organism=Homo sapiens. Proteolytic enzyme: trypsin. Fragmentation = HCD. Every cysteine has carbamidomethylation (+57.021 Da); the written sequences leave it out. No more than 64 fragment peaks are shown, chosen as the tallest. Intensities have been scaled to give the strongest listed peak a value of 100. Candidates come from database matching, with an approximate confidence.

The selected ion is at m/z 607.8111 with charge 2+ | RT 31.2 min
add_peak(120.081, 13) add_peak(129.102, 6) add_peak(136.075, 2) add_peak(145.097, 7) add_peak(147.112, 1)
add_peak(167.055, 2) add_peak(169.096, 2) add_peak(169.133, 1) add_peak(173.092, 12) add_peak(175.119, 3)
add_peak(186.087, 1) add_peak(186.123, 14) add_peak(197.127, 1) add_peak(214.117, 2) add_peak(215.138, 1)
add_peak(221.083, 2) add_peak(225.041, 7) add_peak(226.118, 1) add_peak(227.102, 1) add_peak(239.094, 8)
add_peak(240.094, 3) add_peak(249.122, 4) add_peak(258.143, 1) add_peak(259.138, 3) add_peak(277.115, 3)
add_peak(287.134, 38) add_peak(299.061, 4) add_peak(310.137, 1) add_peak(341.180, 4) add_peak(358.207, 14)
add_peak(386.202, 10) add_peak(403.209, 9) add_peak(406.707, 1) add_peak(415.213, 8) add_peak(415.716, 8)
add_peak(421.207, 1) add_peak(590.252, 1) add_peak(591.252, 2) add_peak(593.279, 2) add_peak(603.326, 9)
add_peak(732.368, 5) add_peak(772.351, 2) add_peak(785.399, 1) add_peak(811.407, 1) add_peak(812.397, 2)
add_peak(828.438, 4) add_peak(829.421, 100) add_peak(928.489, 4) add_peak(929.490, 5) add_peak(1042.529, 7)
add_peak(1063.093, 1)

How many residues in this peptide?
Residues: 11.

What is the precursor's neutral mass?
The value is 1213.608 Da, the product of (m/z − 1.00728) and 2.

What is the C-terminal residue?
The residue is arginine (R).

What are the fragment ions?
y1 +R 175.12, y3 +PM 403.21, y5 +TV 603.33, y6 +Q[Deamidated] 732.37, y7 +P 829.42, y7++ 415.21, y8 +V 928.49, y9 +N 1042.53, b2 +TA 173.09, b3 +N 287.13, b4 +V 386.20, y7-H2O 811.41, y7-NH3 812.40, a2 145.10, a3 259.14, a4 358.21, internal-VP-CO 169.13, internal-AN 186.09, internal-NV-CO 186.12, internal-VP 197.13, internal-NV 214.12, internal-PQ[Deamidated] 227.10, y7++ M+1 415.72, y8 M+1 929.49

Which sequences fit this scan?
1. TANVPQ[Deamidated]TVPMR [firm]

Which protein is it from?
Transcriptional coactivator YAP1 (YAP1, P46937), residues 77 to 87.

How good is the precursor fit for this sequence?
Calculated m/z: 607.8135; error: -4.0 ppm.

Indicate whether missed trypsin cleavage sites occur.
Zero.